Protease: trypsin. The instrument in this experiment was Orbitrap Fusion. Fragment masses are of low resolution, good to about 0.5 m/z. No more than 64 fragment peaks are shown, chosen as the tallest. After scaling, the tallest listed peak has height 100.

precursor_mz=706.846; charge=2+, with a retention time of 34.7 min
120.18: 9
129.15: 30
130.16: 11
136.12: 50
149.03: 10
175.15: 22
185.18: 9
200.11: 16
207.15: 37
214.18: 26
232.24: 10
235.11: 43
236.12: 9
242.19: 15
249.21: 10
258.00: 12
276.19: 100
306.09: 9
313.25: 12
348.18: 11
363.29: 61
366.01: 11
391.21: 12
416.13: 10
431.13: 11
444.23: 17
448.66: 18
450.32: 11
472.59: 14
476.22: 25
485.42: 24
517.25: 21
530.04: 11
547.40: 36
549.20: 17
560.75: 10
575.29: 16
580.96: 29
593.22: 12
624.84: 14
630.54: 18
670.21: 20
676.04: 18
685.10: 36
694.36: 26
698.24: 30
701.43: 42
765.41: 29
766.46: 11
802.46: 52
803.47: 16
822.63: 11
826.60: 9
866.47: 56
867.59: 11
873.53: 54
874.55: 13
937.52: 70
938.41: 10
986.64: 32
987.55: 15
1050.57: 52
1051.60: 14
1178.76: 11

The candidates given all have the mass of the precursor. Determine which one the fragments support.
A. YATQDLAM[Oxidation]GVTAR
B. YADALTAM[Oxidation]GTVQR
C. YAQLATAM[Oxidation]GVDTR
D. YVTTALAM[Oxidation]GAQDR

YAQLATAM[Oxidation]GVDTR, listed as C. Totals of matched b and y ions: 4 for A, 5 for B, 14 for C and 4 for D.

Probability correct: 0.99
Matched peaks: 175.15 (y1), 276.19 (y2), 391.21 (y3), 694.36 (y6), 765.41 (y7), 866.47 (y8), 937.52 (y9), 1050.57 (y10), 1178.76 (y11), 235.11 (b2), 363.29 (b3), 476.22 (b4), 701.43 (b7-H2O), 207.15 (a2), 547.40 (y5 or b5), 698.24 (precursor-H2O^2), 766.46 (y7 13C), 867.59 (y8 13C), 938.41 (y9 13C), 1051.60 (y10 13C)